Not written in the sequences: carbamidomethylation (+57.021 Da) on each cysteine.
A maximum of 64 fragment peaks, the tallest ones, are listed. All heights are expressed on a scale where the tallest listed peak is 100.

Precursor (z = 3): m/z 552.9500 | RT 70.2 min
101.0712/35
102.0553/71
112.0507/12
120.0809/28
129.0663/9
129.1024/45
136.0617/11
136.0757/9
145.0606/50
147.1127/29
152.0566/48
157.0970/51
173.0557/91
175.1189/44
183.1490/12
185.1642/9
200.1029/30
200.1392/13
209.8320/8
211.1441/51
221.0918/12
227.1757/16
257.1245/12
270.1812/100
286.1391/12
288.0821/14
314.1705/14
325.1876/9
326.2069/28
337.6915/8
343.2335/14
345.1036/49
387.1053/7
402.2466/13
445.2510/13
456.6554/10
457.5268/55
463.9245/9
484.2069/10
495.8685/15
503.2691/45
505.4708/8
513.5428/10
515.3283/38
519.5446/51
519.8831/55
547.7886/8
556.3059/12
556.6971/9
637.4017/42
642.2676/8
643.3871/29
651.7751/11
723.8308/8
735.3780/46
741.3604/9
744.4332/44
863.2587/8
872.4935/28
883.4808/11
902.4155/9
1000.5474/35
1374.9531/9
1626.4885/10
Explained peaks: imm(Q) at 101.0712; imm(E) at 102.0553; a1 at 145.0606; b1 at 173.0557; y1 at 175.1189; int. DGL at 286.1391; b2 at 288.0821; b3 at 345.1036; y3 at 402.2466; y4 at 515.3283; y5 at 643.3871; y6 at 744.4332; y7 at 872.4935; y8 at 1000.5474
Likeliest peptide: [+43.0058]-EDGLAQQQTQLNLR, probability 0.99
Mods: carbamylation on the N-terminus; Formula: C67H113N23O26; Monoisotopic mass: 1655.8227 Da; Precursor mass error: +3.3 ppm; Bond coverage: 10 of 13; Taxon: Homo sapiens; Observed mass: 1655.828 Da; Residues whose order the peaks leave open: L4-Q6, N12-L13

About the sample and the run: Sample from Homo sapiens. Enzyme used for proteolysis: trypsin. How were the ions fragmented? By HCD.